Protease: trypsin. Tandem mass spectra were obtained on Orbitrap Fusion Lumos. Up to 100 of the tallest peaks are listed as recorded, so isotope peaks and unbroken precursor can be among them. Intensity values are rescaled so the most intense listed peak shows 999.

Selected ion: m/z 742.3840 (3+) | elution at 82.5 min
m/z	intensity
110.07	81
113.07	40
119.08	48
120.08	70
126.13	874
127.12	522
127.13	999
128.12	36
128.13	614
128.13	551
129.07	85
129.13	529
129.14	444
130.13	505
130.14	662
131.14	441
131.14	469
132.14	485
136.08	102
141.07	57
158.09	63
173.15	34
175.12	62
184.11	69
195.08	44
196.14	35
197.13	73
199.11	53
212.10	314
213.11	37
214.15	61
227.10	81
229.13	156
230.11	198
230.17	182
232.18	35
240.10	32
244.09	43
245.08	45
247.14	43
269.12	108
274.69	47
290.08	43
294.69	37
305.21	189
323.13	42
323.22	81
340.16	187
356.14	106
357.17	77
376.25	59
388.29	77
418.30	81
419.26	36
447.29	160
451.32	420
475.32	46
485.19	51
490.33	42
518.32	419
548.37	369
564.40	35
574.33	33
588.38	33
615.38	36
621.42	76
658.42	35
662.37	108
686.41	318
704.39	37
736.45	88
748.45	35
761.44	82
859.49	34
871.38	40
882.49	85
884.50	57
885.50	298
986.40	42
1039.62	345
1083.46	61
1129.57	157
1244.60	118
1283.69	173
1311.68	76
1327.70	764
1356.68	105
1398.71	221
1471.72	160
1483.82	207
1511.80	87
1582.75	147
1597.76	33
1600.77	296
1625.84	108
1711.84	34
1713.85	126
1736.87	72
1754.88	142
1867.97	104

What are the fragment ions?
451.32 -> y1, 564.40 -> y2, 621.42 -> y3, 736.45 -> y4, 1039.62 -> y6, 1283.69 -> y8, 1398.71 -> y9, 1511.80 -> y10, 1625.84 -> y11, 1754.88 -> y12, 1867.97 -> y13, 230.11 -> b3, 1736.87 -> y12-H2O, 212.10 -> b3-H2O, 340.16 -> b4-H2O, 120.08 -> imm. F, 305.21 -> whole tag, 126.13 -> reporter ion, 127.12 -> reporter ion, 127.13 -> reporter ion, 128.12 -> reporter ion, 128.13 -> reporter ion, 128.13 -> reporter ion, 129.13 -> reporter ion, 129.14 -> reporter ion, 130.13 -> reporter ion, 130.14 -> reporter ion, 131.14 -> reporter ion, 131.14 -> reporter ion, 132.14 -> reporter ion, 213.11 -> b3-H2O iso1

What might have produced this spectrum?
AGTQIENIDEDFRDGLK(tmtpro) [99%]